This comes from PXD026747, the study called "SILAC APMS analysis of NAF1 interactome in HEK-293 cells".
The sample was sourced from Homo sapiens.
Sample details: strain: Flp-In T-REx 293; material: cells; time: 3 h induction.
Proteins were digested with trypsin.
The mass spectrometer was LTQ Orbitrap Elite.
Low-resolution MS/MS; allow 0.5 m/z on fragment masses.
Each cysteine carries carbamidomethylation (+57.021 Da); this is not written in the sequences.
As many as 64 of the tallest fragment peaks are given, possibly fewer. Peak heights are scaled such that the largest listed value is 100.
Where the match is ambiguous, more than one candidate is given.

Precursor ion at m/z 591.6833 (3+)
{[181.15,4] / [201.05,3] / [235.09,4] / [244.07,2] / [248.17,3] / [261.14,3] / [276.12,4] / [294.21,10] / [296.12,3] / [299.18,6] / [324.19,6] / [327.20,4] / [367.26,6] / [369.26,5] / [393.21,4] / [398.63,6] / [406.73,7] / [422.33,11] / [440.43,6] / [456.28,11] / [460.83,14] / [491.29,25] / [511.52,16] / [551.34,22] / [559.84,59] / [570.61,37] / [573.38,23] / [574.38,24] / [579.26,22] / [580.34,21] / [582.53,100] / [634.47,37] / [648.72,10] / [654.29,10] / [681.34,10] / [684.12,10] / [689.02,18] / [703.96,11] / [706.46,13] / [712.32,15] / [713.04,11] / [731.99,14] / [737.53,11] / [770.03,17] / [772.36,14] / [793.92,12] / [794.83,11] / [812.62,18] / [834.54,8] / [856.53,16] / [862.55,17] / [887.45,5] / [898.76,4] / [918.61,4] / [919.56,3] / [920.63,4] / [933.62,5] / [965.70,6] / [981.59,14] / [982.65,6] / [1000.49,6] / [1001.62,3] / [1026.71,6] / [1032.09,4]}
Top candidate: K[+4.0251]GVNLPGAAVDLPAVSEK[+4.0251]
Probability: 50%
Explained peaks:
ion	m/z
y3	367.26
y6	634.47
y8	862.55
b9	812.62
b10++	456.28
b11	1026.71
b12++	570.61
b14++	654.29
b15++	703.96